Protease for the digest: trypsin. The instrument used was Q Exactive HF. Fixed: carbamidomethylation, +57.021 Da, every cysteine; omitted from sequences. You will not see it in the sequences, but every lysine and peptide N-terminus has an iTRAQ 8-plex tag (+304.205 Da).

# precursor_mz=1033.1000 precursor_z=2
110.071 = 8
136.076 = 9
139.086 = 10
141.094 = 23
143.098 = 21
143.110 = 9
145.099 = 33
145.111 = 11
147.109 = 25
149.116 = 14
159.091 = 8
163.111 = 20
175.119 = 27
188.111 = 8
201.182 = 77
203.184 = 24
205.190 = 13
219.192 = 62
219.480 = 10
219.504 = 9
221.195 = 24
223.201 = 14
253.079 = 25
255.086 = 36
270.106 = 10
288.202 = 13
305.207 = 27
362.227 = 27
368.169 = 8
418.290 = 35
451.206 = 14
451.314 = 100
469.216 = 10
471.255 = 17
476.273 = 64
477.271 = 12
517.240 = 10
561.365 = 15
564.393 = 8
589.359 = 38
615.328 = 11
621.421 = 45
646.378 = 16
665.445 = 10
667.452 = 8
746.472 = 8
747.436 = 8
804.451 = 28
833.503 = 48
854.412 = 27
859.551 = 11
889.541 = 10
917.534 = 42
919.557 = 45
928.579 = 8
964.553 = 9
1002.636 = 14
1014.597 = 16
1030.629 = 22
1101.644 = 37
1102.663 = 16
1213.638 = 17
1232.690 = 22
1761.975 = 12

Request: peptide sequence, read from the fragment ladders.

The precursor at m/z 1033.1000, charge 2+, has a neutral mass of 2064.185 Da.

y-ion series, C-terminus onward, starting at 19.018 (water plus a proton):
y1 451.314: +432.296 = K(+304.21)
y2 564.393: +113.079 = L/I
y3 621.421: +57.028 = G
y5 833.503: +212.082 = possibly D + P (order not shown)
y6 964.553: +131.050 = M
Step from the last y ion to MH+: 1100.64 = a stretch that the mass alone does not identify

We read the b series from the N-terminus, starting from a proton (1.007):
b1 362.227: +361.220 = G with the terminal +304.21
b2 476.273: +114.046 = N
b3 589.359: +113.086 = L/I
b4 646.378: +57.019 = G
b5 747.436: +101.058 = T
b6 804.451: +57.015 = G
b7 917.534: +113.083 = L/I
b8 1030.629: +113.095 = L/I
b10 1232.690: +202.061 = possibly A + M, or D + S (order not shown)

b 1030.629 plus y 964.553 differs from the neutral mass plus two protons by 71.02 = A

Combined: GNLGTGLLAM{212.082}GLK. These steps give only the mass of each gap. L is written for L/I.

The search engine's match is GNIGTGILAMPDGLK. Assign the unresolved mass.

- PD: calculated 212.080, observed 212.082
The whole peptide comes to 2064.186 Da, against 2064.185 measured.

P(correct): 99%
Ions assigned:
- 270.106: PDG internal
- 362.227: b1
- 451.314: y1
- 476.273: b2
- 561.365: a3
- 564.393: y2
- 589.359: b3
- 621.421: y3
- 646.378: b4
- 747.436: b5
- 804.451: b6
- 833.503: y5
- 889.541: a7
- 917.534: b7
- 964.553: y6
- 1030.629: b8
- 1101.644: b9
- 1232.690: b10